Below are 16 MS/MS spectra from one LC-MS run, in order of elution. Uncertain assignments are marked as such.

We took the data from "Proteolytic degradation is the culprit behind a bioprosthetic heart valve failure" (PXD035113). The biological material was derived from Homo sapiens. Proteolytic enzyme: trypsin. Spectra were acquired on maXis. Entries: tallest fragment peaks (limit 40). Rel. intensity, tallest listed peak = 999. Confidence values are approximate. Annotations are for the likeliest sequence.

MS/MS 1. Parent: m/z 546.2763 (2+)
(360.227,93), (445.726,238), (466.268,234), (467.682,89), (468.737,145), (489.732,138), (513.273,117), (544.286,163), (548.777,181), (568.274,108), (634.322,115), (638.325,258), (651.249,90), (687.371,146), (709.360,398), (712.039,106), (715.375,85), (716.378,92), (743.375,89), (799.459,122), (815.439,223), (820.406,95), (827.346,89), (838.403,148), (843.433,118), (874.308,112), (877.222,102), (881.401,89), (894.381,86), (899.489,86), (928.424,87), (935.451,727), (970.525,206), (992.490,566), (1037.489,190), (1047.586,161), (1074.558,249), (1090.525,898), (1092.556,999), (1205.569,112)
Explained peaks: 466.268 [y3 +KYR]; 638.325 [y4 +D[+57.0215]]; 709.360 [y5 +A]; 838.403 [y6 +E]; 935.451 [y7 +P]; 992.490 [y8 +G]; 820.406 [y6-H2O]
Best match: VGPEAD[+57.0215]KYR, leaning, 65%; else VGPEADK[+57.0215]YR, doubtful, 10%
Too few site-determining ions to place the modification firmly.
Neutral mass: 1090.538 Da

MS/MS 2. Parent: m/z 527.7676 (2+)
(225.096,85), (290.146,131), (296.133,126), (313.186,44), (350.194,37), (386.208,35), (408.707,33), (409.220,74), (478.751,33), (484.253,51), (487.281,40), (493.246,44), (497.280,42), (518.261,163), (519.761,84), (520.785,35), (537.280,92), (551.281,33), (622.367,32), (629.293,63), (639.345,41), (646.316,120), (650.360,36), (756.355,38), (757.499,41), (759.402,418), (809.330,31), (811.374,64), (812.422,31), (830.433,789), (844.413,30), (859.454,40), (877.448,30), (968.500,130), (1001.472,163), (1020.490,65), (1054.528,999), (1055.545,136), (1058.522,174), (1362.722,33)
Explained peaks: -
Best match: unassigned
Neutral mass: 1053.521 Da

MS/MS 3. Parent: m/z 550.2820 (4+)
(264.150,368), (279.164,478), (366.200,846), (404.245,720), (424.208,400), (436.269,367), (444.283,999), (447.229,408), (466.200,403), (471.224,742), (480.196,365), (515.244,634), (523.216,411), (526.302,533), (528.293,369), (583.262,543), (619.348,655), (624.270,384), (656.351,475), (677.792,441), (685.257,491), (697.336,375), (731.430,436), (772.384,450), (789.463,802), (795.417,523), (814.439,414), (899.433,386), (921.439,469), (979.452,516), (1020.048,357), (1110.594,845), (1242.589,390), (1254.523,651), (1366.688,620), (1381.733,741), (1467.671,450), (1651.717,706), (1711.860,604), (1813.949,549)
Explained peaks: -
Best match: no reliable match
Neutral mass: 2197.099 Da

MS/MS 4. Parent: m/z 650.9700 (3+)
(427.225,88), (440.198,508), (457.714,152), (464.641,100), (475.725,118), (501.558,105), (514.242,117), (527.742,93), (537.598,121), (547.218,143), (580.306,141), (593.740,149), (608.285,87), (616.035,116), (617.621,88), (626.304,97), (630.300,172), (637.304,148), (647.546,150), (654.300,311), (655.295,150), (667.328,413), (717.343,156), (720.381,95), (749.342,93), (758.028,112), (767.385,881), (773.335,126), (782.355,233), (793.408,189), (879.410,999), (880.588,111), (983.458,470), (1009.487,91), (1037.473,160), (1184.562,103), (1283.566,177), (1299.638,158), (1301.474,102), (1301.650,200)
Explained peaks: 667.328 [y6]; 782.355 [y7 +N[+0.9840]]; 879.410 [y8 +P]; 475.725 [y9 2+ +A]; 1037.473 [y10 +S]; 654.300 [b6]; 767.385 [b7 +L]; 457.714 [b8 2+ +M[+15.9949]]; 527.742 [b10-H2O 2+]; 626.304 [a6]
Best match: HTASAWLM[+15.9949]SAPN[+0.9840]SGPHNR, fairly confident, 90%
Formula: C82H123N27O27S
Cleavages seen: 7 of 17
Source protein: N-acetylmuramoyl-L-alanine amidase (PGLYRP2, Q96PD5)
Neutral mass: 1949.888 Da

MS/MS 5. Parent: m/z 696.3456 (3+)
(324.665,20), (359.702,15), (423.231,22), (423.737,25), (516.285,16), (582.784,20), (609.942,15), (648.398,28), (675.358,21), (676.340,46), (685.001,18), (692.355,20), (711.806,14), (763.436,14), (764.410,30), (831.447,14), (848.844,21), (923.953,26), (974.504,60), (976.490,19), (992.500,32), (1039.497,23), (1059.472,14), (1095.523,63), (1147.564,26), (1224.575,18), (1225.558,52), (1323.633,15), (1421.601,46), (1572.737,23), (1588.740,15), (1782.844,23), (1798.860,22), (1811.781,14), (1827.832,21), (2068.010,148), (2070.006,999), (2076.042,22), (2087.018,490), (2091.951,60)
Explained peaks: 648.398 [y5]; 763.436 [y6 +D]; 1095.523 [y9 +GDC[+57.0215]]; 1224.575 [y10 +E]; 1323.633 [y11 +V]; 1588.740 [y13 +H[+57.0215]A]; 764.410 [b6]; 992.500 [b8 +VE]; 582.784 [b10 2+ +GD]; 1827.832 [b15]; 675.358 [b5-H2O]; 676.340 [b5-NH3]; 423.231 [b7-H2O 2+]; 974.504 [b8-H2O]; 1421.601 [b12-H2O]; 711.806 [b12-NH3 2+]; 2087.018 [precursor]
Best match: QLKEH[+57.0215]AVEGDC[+57.0215]DFQLLK, tentative, 40%; else [+57.0215]-QLKEHAVEGDC[+57.0215]DFQLLK, doubtful, 25%; else QLK[+57.0215]EHAVEGDC[+57.0215]DFQLLK, doubtful, 5%
Too few site-determining ions to place the modification firmly.
Neutral mass: 2086.015 Da

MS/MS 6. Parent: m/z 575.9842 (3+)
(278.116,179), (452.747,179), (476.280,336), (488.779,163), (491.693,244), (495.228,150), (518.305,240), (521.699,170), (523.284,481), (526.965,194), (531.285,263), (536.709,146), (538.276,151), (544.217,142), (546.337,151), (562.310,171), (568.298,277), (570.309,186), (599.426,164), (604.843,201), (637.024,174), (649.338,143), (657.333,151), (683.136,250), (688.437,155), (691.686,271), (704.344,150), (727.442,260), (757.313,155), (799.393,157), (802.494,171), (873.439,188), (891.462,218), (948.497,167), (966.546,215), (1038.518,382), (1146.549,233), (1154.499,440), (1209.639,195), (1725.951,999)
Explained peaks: -
Best match: none found
Neutral mass: 1724.931 Da

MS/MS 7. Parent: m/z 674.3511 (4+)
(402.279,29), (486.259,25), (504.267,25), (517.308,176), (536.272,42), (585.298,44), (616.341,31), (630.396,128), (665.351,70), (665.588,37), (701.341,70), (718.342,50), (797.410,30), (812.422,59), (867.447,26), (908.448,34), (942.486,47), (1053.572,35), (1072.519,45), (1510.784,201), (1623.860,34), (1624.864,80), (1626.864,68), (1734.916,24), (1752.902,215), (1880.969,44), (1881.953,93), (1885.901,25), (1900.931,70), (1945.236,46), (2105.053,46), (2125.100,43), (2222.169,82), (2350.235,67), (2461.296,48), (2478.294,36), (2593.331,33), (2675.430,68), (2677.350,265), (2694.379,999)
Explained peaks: -
Best match: no peptide assigned
Neutral mass: 2693.375 Da

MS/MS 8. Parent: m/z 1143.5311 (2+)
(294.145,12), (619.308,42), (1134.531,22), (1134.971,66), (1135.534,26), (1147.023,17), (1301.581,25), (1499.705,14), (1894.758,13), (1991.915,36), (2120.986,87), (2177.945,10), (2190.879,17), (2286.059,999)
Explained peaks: 294.145 [y2 +QF]; 619.308 [y5 +PEV]; 1301.581 [y11]; 1499.705 [y13 +VV]; 2120.986 [b19]; 1134.531 [precursor-H2O 2+]; 2286.059 [precursor]
Best match: TPEVTC[+57.0215]VVVDVSHEDPEVQF, fairly confident, 90%
Formula: C99H152N24O36S
Cleavages seen: 5 of 19
Neutral mass: 2285.048 Da

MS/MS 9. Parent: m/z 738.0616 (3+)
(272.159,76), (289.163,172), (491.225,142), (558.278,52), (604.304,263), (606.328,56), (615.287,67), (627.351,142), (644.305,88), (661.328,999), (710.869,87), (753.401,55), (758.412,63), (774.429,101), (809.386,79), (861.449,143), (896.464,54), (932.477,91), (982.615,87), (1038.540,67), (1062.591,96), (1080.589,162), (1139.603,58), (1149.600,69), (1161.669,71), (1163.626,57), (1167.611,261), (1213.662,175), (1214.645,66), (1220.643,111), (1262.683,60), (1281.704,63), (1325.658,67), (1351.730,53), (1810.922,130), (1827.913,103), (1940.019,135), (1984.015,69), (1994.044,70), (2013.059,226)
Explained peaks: 289.163 [y2 +NR]; 491.225 [y4 +SN[+0.9840]]; 604.304 [y5 +L]; 661.328 [y6 +G]; 861.449 [y8 +SL]; 932.477 [y9 +A]; 1213.662 [y12 +PAL]; 1827.913 [y18]; 272.159 [b3 +SLA]; 1167.611 [b12]; 1351.730 [b14 +LA]; 644.305 [y6-NH3]; 753.401 [y15-NH3 2+]; 1810.922 [y18-NH3]; 1994.044 [y20-H2O]; 1149.600 [b12-H2O]; 1262.683 [b13-H2O]; 710.869 [b15-H2O 2+]
Best match: SLALGTFAHTPALASLGLSN[+0.9840]NR, fairly confident, 85%; else SLALGTFAHTPALASLGLSNN[+0.9840]R, doubtful, 5%
Too few site-determining ions to place the modification firmly.
Formula: C97H158N28O31
Cleavages seen: 10 of 21
Source protein: Insulin-like growth factor-binding protein complex acid labile subunit (IGFALS, P35858)
Neutral mass: 2211.163 Da

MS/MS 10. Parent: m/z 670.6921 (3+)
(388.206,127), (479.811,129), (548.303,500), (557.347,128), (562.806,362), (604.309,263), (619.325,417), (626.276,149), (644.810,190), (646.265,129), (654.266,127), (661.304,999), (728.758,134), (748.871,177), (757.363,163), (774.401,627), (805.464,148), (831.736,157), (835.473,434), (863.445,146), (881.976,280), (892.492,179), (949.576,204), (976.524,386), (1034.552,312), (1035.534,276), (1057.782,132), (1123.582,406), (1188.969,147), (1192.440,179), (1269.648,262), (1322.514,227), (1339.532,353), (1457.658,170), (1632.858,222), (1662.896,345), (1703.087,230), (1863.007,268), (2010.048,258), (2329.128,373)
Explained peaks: 661.304 [y4]; 774.401 [y5 +I]; 1034.552 [y7 +FL]; 1662.896 [y12]; 1863.007 [y14 +TV]; 619.325 [b5]; 863.445 [b7 +PF]; 976.524 [b8 +L]; 1123.582 [b9 +F]; 757.363 [y5-NH3]
Best match: FTVDRPFLFLIYEH[+57.0215]R, tentative, 45%; else FTVDRPFLFLIYE[+57.0215]HR, doubtful, 25%
Too few site-determining ions to place the modification firmly.
Neutral mass: 2009.054 Da

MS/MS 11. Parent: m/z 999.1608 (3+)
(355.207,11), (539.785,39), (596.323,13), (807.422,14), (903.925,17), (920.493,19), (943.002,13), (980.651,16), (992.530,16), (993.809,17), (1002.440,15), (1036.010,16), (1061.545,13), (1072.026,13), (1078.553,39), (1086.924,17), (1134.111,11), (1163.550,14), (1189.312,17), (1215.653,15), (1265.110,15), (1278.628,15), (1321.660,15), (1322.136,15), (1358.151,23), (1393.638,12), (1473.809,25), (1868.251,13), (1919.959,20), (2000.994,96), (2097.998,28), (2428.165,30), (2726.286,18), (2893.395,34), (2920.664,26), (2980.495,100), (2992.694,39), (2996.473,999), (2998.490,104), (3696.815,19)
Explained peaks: 355.207 [y3 +AHK]; 807.422 [y7]; 920.493 [y8 +L]; 1078.553 [y10 +SA]; 539.785 [y10 2+]; 596.323 [y11 2+ +L]; 1061.545 [y10-NH3]
Best match: VADALTNAVAHVDDM[+15.9949]PN[-17.0265]ALSALSDLHAHK, doubtful, 15%; else VADALTN[-17.0265]AVAHVDDM[+15.9949]PNALSALSDLHAHK, doubtful, 15%
Too few site-determining ions to place the modification firmly.
Neutral mass: 2994.461 Da

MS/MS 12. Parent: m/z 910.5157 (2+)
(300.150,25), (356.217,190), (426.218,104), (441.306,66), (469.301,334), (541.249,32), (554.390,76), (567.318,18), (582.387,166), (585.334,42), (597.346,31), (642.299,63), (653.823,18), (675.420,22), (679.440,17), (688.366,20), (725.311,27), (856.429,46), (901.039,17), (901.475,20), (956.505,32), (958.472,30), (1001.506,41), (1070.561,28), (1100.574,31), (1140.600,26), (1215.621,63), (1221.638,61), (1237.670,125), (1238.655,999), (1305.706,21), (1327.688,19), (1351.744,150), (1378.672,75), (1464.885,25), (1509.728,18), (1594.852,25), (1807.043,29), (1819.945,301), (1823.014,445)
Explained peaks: 426.218 [y3 +HNR]; 541.249 [y4 +N[+0.9840]]; 642.299 [y5 +T]; 856.429 [y7 +TL]; 1070.561 [y9 +LT]; 1238.655 [y11 +PA]; 1351.744 [y12 +L]; 356.217 [b3 +ILE]; 469.301 [b4 +L]; 582.387 [b5 +L]; 679.440 [b6 +P]; 1221.638 [y11-NH3]; 441.306 [a4]; 554.390 [a5]
Best match: ILELLPALTTLTN[+0.9840]HNR, fairly confident, 95%; else ILELLPALTTLTNHN[+0.9840]R, doubtful, 5%
Too few site-determining ions to place the modification firmly.
Formula: C81H138N22O25
Cleavages seen: 9 of 15
Source protein: Fibrillin-1 (FBN1, P35555)
Neutral mass: 1819.017 Da

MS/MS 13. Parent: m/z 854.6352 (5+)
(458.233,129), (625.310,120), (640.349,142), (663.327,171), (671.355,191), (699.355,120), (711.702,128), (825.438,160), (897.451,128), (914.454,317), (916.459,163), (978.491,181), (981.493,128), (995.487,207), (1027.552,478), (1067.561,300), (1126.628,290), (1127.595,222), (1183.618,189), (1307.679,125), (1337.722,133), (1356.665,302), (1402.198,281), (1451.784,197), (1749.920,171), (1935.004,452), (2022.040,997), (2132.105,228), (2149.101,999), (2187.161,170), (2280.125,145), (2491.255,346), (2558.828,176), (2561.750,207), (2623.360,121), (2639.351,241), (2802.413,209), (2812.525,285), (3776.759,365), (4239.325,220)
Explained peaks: 2149.101 [y20]; 2491.255 [y23 +DNL]; 914.454 [b9]; 1027.552 [b10 +I]; 1126.628 [b11 +V]; 1183.618 [b12 +G]; 978.491 [y9-NH3]; 2132.105 [y20-NH3]; 897.451 [b9-NH3]; 1337.722 [b14-H2O]; 1451.784 [b15-NH3]; 995.487 [b19-H2O 2+]; 458.233 [internal-EVTQ]
Best match: TGVVKEGDQIVGATIYFDNLQSGEVTQLLN[-17.0265]TM[+15.9949]GHHTVGLK, doubtful, 10%; else TGVVKEGDQIVGATIYFDN[-17.0265]LQSGEVTQLLNTM[+15.9949]GHHTVGLK, doubtful, 5%; else TGVVKEGDQIVGATIYFDNLQ[-17.0265]SGEVTQLLNTM[+15.9949]GHHTVGLK, doubtful, 5%; else TGVVKEGDQIVGATIYFDNLQSGEVTQ[-17.0265]LLNTM[+15.9949]GHHTVGLK, doubtful, 5%
Too few site-determining ions to place the modification firmly.
Neutral mass: 4268.140 Da

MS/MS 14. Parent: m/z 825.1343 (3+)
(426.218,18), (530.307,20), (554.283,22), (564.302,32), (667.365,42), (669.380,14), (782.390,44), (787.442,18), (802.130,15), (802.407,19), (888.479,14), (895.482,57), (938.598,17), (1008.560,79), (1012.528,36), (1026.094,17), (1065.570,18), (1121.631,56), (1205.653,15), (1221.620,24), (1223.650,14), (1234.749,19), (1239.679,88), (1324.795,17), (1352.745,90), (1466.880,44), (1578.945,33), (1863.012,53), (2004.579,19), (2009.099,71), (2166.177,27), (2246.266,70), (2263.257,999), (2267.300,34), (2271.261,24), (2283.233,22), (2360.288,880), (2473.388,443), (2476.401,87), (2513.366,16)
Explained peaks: 426.218 [y3 +HNR]; 554.283 [y4 +Q]; 667.365 [y5 +L]; 782.390 [y6 +D]; 895.482 [y7 +L]; 1008.560 [y8 +L]; 1121.631 [y9 +L]; 1234.749 [y10 +L]; 1239.679 [b11]; 1352.745 [b12 +L]; 1578.945 [b14 +LL]; 787.442 [y13-NH3 2+]; 2473.388 [precursor]
Best match: [+57.0215]-IPPGVFSKLENLLLLDLQHNR, doubtful, 30%; else IPPGVFSK[+57.0215]LENLLLLDLQHNR, doubtful, 25%; else IPPGVFSKLE[+57.0215]NLLLLDLQHNR, doubtful, 15%
Too few site-determining ions to place the modification firmly.
Neutral mass: 2472.381 Da

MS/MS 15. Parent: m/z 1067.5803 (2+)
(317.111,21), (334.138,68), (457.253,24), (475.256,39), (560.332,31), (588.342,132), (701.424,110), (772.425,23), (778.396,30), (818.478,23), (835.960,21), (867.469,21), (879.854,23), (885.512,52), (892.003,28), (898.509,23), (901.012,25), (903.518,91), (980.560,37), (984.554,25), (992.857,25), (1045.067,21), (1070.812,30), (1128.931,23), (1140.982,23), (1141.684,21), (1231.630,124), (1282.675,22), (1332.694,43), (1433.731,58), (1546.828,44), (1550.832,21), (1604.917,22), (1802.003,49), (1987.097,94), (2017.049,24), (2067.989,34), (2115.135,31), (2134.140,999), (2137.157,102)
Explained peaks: 334.138 [y2 +WE]; 1231.630 [y10]; 1332.694 [y11 +T]; 1433.731 [y12 +T]; 1546.828 [y13 +I]; 475.256 [b4]; 588.342 [b5 +I]; 701.424 [b6 +I]; 903.518 [b8 +TT]; 901.012 [b16 2+]; 1987.097 [b17 +W]; 885.512 [b8-H2O]; 835.960 [b15-NH3 2+]; 892.003 [b16-H2O 2+]; 2134.140 [precursor]
Best match: LPYTIITTPPLKDFSLWE, fairly confident, 90%
Formula: C104H156N20O28
Cleavages seen: 7 of 17
Source protein: Apolipoprotein B-100 (APOB, P04114)
Neutral mass: 2133.146 Da

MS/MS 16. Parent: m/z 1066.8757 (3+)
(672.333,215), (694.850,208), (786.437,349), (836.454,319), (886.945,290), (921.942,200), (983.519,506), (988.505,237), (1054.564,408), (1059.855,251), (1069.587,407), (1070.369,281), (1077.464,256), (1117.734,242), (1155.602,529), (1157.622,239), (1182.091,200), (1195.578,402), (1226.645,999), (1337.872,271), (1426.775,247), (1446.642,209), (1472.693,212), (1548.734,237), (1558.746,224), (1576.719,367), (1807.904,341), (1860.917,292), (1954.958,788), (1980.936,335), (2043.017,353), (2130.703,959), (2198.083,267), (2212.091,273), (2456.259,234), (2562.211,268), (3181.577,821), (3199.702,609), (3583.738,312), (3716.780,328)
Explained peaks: 836.454 [y8]; 983.519 [y9 +F]; 1054.564 [y10 +A]; 1155.602 [y11 +T]; 1226.645 [y12 +A]; 1426.775 [y14 +SI]; 1195.578 [b11]; 1576.719 [b14 +FFS]; 886.945 [b16 2+ +PV]; 1182.091 [b22 2+]; 1472.693 [b13-NH3]; 1558.746 [b14-H2O]; 921.942 [b17-NH3 2+]; 1954.958 [b18-H2O]; 2198.083 [b21-H2O]
Best match: QLAHQSNSTN[+0.9840]IFFSPVSIATAFAM[+15.9949]LSLGTK, doubtful, 35%; else QLAHQSN[+0.9840]STNIFFSPVSIATAFAM[+15.9949]LSLGTK, doubtful, 35%; else QLAHQ[+0.9840]SNSTNIFFSPVSIATAFAM[+15.9949]LSLGTK, doubtful, 10%; else Q[+0.9840]LAHQSNSTNIFFSPVSIATAFAM[+15.9949]LSLGTK, doubtful, 5%
Too few site-determining ions to place the modification firmly.
Source protein: Alpha-1-antitrypsin (SERPINA1, P01009)
Neutral mass: 3197.605 Da